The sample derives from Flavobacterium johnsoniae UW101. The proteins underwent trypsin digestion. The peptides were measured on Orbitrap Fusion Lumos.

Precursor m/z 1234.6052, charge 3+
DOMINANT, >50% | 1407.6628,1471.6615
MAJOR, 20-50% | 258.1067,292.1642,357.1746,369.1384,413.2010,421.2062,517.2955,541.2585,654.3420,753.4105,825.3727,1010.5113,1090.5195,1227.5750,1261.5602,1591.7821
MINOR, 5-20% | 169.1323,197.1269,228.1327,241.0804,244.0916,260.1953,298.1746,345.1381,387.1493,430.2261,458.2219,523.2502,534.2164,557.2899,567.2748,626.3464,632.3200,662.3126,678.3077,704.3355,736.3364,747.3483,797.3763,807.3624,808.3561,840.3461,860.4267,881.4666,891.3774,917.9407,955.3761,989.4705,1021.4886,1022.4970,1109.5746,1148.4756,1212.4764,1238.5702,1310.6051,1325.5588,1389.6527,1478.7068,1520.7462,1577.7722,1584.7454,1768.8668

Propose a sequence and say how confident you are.
1. YKEEQFPVTDQLVQEVIALPM[Oxidation]HTELDDEQIK 99%

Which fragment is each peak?
260.1953 [y2], 517.2955 [y4], 632.3200 [y5], 747.3483 [y6], 860.4267 [y7], 989.4705 [y8], 1090.5195 [y9], 1227.5750 [y10], 1471.6615 [y12], 736.3364 [y12 2+], 1584.7454 [y13], 1768.8668 [y15], 292.1642 [b2], 421.2062 [b3], 678.3077 [b5], 825.3727 [b6], 1021.4886 [b8], 1478.7068 [b12], 1577.7722 [b13], 917.9407 [b15 2+], 1310.6051 [y11-CH4SO], 1407.6628 [y12-CH4SO], 704.3355 [y12-CH4SO 2+], 1520.7462 [y13-CH4SO], 1591.7821 [y14-CH4SO], 807.3624 [b6-H2O], 797.3763 [a6], 298.1746 [internal PVT], 345.1381 [internal TDQ], 357.1746 [internal DQL], 369.1384 [internal EEQ-H2O], 387.1493 [internal EEQ], 413.2010 [internal PVTD], 458.2219 [internal TDQL], 534.2164 [internal EEQF], 541.2585 [internal PVTDQ], 654.3420 [internal PVTDQL], 1022.4970 [b8 13C]

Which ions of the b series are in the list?
b2, b3, b5, b6, b8, b12, b13 and b15.